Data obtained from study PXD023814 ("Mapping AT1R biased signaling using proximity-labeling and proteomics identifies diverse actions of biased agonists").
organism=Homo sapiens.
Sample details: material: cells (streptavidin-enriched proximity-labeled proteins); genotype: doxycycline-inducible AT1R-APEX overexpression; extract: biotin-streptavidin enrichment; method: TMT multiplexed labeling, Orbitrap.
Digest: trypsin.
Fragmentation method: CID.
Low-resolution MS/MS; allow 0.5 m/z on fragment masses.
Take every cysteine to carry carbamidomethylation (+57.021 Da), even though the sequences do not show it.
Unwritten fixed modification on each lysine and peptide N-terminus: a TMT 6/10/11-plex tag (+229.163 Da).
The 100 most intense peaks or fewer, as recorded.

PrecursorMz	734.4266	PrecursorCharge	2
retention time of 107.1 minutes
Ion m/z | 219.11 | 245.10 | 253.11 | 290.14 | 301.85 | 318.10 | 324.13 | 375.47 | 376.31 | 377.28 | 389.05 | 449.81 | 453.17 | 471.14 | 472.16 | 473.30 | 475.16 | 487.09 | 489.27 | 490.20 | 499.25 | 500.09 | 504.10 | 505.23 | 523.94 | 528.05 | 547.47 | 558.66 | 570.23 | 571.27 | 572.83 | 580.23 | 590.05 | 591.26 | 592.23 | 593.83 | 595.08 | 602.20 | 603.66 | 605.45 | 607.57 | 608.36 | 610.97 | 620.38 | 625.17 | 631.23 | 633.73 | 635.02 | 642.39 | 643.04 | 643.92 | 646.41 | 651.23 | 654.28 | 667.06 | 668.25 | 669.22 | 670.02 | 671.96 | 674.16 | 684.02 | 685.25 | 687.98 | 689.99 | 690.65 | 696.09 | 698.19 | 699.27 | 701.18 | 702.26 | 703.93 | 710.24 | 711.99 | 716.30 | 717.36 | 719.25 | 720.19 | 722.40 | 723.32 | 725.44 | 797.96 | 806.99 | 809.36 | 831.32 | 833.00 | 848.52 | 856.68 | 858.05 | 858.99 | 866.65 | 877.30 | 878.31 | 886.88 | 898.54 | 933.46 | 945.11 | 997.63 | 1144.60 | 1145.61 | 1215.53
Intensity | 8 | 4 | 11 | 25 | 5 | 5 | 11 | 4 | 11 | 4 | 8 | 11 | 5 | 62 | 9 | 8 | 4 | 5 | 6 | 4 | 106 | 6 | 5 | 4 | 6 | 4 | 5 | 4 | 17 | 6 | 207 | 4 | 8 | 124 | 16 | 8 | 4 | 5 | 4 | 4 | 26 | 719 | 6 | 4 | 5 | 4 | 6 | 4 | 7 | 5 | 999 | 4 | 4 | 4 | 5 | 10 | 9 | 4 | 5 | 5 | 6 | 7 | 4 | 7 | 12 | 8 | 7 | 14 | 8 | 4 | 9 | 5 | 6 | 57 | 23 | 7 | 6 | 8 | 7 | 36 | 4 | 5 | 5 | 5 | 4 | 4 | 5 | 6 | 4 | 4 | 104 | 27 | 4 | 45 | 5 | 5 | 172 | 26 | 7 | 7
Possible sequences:
1. FTLPPLVFAAY	confident
Chemical formula: C72[13C]4H111N12[15N]O16
Error: +0.7 ppm
Matched intensity: 19%
Bonds covered: 4 of 10
Observed mass: 1466.839 Da
Termini: one end was not made by the enzyme
What each peak is: y4 471.14 | y8 877.30 | b3 591.26 | b6 898.54 | b7 997.63 | b8 1144.60 | prec-H2O++ 725.44 | y4 M+1 472.16 | b3 M+1 592.23 | y8 M+1 878.31 | b8 M+1 1145.61